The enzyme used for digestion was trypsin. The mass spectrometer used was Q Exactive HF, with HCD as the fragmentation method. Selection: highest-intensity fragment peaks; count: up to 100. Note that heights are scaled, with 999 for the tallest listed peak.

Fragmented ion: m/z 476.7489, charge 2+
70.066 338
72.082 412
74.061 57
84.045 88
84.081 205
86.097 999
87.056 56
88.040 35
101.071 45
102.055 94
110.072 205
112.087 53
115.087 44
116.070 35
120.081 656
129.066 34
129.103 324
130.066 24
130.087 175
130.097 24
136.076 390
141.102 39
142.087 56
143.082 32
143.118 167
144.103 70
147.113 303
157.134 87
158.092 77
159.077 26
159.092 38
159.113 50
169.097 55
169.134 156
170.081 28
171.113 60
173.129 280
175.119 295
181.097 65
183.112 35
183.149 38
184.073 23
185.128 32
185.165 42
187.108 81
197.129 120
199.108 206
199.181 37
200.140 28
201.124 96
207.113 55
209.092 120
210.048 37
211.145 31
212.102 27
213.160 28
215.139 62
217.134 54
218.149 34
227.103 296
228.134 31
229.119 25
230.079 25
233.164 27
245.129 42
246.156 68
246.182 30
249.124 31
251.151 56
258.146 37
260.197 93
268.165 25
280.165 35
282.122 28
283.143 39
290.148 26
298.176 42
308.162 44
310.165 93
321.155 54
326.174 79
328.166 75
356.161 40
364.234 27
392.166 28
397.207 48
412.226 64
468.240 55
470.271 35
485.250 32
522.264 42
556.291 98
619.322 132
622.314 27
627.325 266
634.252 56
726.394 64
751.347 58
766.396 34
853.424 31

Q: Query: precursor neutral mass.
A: The calculation (m/z − 1.00728) × 2 returns 951.483 Da.

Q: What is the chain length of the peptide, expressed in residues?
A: Its length is 8 residues.

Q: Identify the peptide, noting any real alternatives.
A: VSFPFEAR
Assignment confidence: secure

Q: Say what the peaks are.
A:
mz,ion
70.066,imm. P
72.082,imm. V
84.045,imm. E-H2O
102.055,imm. E
112.087,imm. R-NH3
120.081,imm. F
158.092,y1-NH3
159.113,a2
169.097,b2-H2O
175.119,y1
187.108,b2
246.156,y2
310.165,y5++
468.240,precursor-NH3++
522.264,y4
619.322,y5
766.396,y6
853.424,y7